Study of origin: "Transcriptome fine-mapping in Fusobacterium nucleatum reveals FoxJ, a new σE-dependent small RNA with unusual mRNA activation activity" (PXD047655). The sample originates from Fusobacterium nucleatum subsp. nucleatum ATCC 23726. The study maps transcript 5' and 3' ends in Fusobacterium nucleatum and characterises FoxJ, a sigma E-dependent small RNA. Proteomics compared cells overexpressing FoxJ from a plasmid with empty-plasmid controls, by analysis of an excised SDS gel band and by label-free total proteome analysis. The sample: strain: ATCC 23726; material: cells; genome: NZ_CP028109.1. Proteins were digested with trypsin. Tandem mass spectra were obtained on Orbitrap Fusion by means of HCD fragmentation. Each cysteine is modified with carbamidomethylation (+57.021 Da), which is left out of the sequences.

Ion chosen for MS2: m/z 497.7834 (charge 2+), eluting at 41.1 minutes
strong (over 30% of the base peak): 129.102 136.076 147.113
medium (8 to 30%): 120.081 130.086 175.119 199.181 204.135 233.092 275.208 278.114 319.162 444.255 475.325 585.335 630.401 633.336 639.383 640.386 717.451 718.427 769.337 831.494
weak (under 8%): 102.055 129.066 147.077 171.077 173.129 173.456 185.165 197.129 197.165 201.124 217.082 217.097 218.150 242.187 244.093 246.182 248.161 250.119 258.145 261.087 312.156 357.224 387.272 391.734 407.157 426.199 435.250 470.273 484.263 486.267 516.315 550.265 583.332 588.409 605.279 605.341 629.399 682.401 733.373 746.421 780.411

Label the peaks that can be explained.
y1 (147.113) | y2 (275.208) | y4 (475.325) | y5 (588.409) | y6 (717.451) | y7 (831.494) | b2 (278.114) | b3 (407.157) | y1-H2O (129.102) | y1-NH3 (130.086) | b2-NH3 (261.087) | a2 (250.119) | imm(E) (102.055) | imm(Y) (136.076)

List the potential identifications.
YNEISIKK (confidence 99%)

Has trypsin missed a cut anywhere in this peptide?
1, located after K7.

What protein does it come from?
Type III pantothenate kinase (coaX, Q8RFE4), residues 50 to 57.

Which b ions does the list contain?
b2 and b3.

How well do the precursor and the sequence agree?
Error +2.8 ppm vs. calculated m/z 497.7820.